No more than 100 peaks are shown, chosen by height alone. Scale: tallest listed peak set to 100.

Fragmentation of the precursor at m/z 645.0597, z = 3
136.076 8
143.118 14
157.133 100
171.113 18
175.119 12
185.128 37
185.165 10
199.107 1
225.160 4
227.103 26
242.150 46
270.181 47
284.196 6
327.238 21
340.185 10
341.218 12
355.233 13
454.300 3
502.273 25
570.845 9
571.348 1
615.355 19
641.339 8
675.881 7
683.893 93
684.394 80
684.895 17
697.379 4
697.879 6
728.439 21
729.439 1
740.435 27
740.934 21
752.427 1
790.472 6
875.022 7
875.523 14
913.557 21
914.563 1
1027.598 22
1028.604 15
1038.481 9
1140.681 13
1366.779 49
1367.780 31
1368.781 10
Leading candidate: AIGLVLPELNGKLIGAAQR, 99%
PTMs: none; Chemical formula: C87H153N25O24; Explained intensity: 90%; Bond coverage: 12 of 18; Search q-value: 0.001
Fragment annotation:
175.119  y1+
502.273  y5+
615.355  y6+
728.439  y7+
913.557  y9+
1027.598  y10+
1140.681  y11+
570.845  y11++
1366.779  y13+
683.893  y13++
740.435  y14++
875.022  y17++
185.128  b2+
242.150  b3+
355.233  b4+
454.300  b5+
157.133  a2+
327.238  a4+
143.118  int(IG-CO)
171.113  int(IG)
199.107  int(PE-CO)
227.103  int(PE)
270.181  int(GLV)
284.196  int(IGL)
340.185  int(LPE)
571.348  y11++ isotope
684.394  y13++ isotope
684.895  y13++ 2nd isotope
729.439  y7+ isotope
740.934  y14++ isotope
914.563  y9+ isotope
1028.604  y10+ isotope
1367.780  y13+ isotope
1368.781  y13+ 2nd isotope

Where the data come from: enzyme=trypsin. For these measurements the instrument was Q Exactive.